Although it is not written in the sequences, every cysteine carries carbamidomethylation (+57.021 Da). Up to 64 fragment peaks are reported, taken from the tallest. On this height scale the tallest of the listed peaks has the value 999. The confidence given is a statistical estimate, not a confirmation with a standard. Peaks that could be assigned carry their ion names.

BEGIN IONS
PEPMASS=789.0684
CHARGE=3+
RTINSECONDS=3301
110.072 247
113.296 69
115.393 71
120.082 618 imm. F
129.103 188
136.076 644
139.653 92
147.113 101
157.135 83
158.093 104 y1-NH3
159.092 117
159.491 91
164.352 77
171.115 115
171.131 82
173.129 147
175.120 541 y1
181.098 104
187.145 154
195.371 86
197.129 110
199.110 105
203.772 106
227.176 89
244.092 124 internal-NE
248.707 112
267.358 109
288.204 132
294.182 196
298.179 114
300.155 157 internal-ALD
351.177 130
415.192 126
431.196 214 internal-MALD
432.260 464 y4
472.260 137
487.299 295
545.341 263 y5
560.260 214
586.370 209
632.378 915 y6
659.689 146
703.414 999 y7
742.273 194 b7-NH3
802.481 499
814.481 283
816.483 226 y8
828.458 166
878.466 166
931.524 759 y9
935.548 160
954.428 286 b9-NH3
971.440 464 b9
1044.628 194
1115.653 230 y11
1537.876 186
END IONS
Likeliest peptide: QESGNNEVIFMALDLASLASVR selected as M+1
ID confidence: moderate, 65%
Competing matches: QESGNN(+0.98)EVIFMALDLASLASVR [very low, 10%]; QESGN(+0.98)NEVIFMALDLASLASVR [very low, 10%]; Q(+0.98)ESGNNEVIFMALDLASLASVR [very low, 5%]
Protein match: Dehydrogenase/reductase SDR family member 13 (DHRS13, Q6UX07); Residues: 82-103; Species: Homo sapiens; Observed mass: 2364.183 Da (M+1 peak)

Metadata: Biological source: Homo sapiens. Enzyme: trypsin. Fragmentation by HCD.